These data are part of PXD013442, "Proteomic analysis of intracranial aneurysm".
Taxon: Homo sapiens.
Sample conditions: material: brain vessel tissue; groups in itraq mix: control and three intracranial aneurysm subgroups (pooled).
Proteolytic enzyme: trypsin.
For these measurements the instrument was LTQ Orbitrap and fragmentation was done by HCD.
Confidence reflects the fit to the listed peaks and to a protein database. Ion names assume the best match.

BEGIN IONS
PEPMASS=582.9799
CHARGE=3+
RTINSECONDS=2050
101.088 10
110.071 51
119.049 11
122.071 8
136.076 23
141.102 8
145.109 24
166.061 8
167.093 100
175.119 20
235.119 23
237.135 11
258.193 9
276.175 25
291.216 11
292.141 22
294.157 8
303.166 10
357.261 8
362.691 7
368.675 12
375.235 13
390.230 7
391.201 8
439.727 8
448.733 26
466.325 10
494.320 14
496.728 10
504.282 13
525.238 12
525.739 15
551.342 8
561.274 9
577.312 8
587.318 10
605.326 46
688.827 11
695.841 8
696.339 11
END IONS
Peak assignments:
imm H	110.071
whole tag	145.109
y(1)	175.119
int(VH)	237.135
b(1)	258.193
int(PH(+57.02))	292.141
y(5)^2	303.166
b(2)	357.261
y(3)	375.235
y(6)-H2O^2	391.201
y(7)-H2O^2	439.727
y(7)^2	448.733
a(3)	466.325
b(3)	494.320
y(4)	504.282
y(5)-H2O	587.318
y(5)	605.326
y(11)^2	695.841
y(11)^2+i	696.339
Proposed peptide: (+144.10)-LVHVEEPH(+57.02)TETVR 0.45 or (+144.10)-LVH(+57.02)VEEPHTETVR 0.40 or something else 0.15
The doubt is over which residue is modified.
Precursor neutral mass: 1745.918 Da